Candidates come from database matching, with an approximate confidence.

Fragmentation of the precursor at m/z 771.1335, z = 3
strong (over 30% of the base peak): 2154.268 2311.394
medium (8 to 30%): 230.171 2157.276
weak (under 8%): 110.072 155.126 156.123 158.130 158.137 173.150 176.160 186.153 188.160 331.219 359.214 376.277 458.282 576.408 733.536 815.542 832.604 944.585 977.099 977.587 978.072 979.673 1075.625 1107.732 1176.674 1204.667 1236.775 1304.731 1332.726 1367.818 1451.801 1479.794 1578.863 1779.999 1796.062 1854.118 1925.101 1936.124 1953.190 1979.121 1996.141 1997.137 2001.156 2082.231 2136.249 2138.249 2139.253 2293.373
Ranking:
#1 (tmt)-EVK(tmt)EMEQFVK(tmt)K(tmt) (confidence 99%)
Modifications: a TMT 6/10/11-plex tag on the N-terminus, a TMT 6/10/11-plex tag on K3, a TMT 6/10/11-plex tag on K10 and a TMT 6/10/11-plex tag on K11
Calculated mass: 2310.3793 Da
Explained intensity: 58%
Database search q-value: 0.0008
Protein's organism: Homo sapiens
Annotation: 230.171 cleaved tag, 331.219 a1, 359.214 b1, 376.277 y1, 458.282 b2, 733.536 y2, 815.542 b3, 832.604 y3, 944.585 b4, 977.099 y10(2+), 979.673 y4, 1075.625 b5, 1107.732 y5, 1176.674 a6, 1204.667 b6, 1236.775 y6, 1304.731 a7, 1332.726 b7, 1367.818 y7, 1451.801 a8, 1479.794 b8, 1578.863 b9, 1854.118 y9, 1936.124 b10, 1953.190 y10, 2311.394 parent

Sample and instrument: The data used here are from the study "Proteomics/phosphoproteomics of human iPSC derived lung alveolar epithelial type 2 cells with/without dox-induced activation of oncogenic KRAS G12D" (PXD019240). Taxonomy: Homo sapiens. For digestion, trypsin was used. Run on Q Exactive HF-X. Note that fragments of known charge are reported as if singly charged.